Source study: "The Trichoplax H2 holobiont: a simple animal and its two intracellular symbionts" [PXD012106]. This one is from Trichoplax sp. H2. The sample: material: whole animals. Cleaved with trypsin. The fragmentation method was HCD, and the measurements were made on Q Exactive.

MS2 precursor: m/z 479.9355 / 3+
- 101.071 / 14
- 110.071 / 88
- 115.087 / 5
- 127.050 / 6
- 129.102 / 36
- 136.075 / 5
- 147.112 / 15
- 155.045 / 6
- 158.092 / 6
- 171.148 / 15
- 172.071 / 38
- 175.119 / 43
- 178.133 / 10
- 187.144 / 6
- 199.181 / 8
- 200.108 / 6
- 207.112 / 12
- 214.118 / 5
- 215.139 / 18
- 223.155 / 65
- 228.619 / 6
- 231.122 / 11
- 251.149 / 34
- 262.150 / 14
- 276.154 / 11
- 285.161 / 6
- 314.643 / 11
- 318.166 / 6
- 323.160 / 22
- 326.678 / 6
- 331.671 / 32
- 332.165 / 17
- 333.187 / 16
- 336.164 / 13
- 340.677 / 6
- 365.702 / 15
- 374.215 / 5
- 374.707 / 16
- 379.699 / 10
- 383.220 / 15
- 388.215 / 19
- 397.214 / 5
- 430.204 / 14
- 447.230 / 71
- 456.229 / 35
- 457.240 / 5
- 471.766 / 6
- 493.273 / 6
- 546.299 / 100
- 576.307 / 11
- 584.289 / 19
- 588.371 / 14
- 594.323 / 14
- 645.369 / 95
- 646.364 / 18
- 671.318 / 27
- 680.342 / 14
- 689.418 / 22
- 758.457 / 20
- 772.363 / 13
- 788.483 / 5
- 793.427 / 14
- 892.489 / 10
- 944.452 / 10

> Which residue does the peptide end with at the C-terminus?
Arginine (R).

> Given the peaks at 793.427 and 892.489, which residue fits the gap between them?
Taking the difference yields 99.062, in agreement with valine (V), residue mass 99.068.

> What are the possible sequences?
#1 KHANQTLVVNSAR: near certain, 99%

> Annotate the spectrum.
imm Q (101.07); imm H (110.07); y1-17 (158.09); y1 (175.12); int TL-28 (187.14); int VN (214.12); int TL (215.14); b6-18^2 (331.67); b6-17^2 (332.17); y3 (333.19); b6^2 (340.68); b7-18^2 (388.22); b7^2 (397.21); y4-17 (430.20); y4 (447.23); int NQTL (457.24); y5 (546.30); y6 (645.37); b6 (680.34); y7 (758.46); b7 (793.43); b8 (892.49)

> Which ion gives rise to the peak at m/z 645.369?
m/z 645.369 is labelled y6, which refers to the last 6 residues (VVNSAR), charge 1+.

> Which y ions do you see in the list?
y1, y3, y4, y5, y6 and y7.

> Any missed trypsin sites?
1 left uncut: after K1.

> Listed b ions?
b6, b7 and b8.